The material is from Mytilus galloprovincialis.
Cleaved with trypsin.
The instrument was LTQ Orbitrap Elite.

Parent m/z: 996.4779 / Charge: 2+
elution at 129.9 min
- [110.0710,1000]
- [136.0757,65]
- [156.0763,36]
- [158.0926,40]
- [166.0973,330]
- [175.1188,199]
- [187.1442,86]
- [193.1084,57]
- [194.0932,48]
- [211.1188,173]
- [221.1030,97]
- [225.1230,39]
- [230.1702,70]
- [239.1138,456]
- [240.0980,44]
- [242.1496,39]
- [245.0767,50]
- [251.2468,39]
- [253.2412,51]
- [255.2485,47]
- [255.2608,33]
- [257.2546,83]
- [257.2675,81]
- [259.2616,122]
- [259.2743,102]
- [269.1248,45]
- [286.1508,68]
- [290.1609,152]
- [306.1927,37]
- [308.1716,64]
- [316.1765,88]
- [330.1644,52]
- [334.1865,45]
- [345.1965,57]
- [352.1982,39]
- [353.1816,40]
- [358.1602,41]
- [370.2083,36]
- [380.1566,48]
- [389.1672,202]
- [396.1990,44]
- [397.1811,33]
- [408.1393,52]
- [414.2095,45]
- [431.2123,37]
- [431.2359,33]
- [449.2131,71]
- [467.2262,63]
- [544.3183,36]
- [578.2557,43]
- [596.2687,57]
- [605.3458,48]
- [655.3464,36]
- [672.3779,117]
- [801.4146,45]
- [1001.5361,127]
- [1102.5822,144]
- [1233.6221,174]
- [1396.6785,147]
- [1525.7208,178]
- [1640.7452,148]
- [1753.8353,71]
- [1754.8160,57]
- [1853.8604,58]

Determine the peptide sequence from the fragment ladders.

With a charge of 2+, the precursor at m/z 996.4779 amounts to 1990.941 Da as a neutral molecule.

In the y series, reading runs from the C-terminus and begins at water plus a proton (19.018):
y1 175.1188: +156.1010 = R
y3 431.2359: +256.1171 = maybe Q + Q
y4 544.3183: +113.0824 = L/I
y5 672.3779: +128.0596 = Q
y6 801.4146: +129.0367 = E
y8 1001.5361: +200.1215 = a gap that fits L/I + S, or T + V (order open)
y9 1102.5822: +101.0461 = T
y10 1233.6221: +131.0399 = M
y11 1396.6785: +163.0564 = Y
y12 1525.7208: +129.0423 = E
y13 1640.7452: +115.0244 = D
y14 1753.8353: +113.0901 = L/I
Beyond the last y ion, up to the whole peptide (MH+): 238.11 = a gap that fits H + T (order open)

b series, N-terminal end first, starting from the mass of a proton (1.007):
b2 239.1138: +238.1065 = a gap that fits H + T (order open)
b3 352.1982: +113.0844 = L/I
b4 467.2262: +115.0280 = D
b5 596.2687: +129.0425 = E

These steps get as far as (238.1065 Da)LDEYMT(200.1215 Da)EQL(256.1171 Da)R, leaving the gaps open. Leu and Ile weigh the same, so both are written L.

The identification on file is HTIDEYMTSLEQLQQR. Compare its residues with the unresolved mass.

The gap of 238.1065 is HT, calculated 238.107.
The gap of 200.1215 is SL, calculated 200.116.
The gap of 256.1171 is QQ, calculated 256.117.
The whole peptide comes to 1990.942 Da, against 1990.941 measured.

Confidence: 99%
Peak assignments:
ion	m/z
imm. H	110.0710
imm. Y	136.0757
y1-NH3	158.0926
y1	175.1188
a2	211.1188
b2-H2O	221.1030
b2	239.1138
internal QL	242.1496
internal DE	245.0767
y2-NH3	286.1508
internal TID	330.1644
b3-H2O	334.1865
b3	352.1982
internal IDE	358.1602
internal QLQ	370.2083
internal DEY	408.1393
y3-NH3	414.2095
internal TSLE	431.2123
y3	431.2359
b4-H2O	449.2131
b4	467.2262
y4	544.3183
b5-H2O	578.2557
b5	596.2687
y5-NH3	655.3464
y5	672.3779
y6	801.4146
y8	1001.5361
y9	1102.5822
y10	1233.6221
y11	1396.6785
y12	1525.7208
y13	1640.7452
y14	1753.8353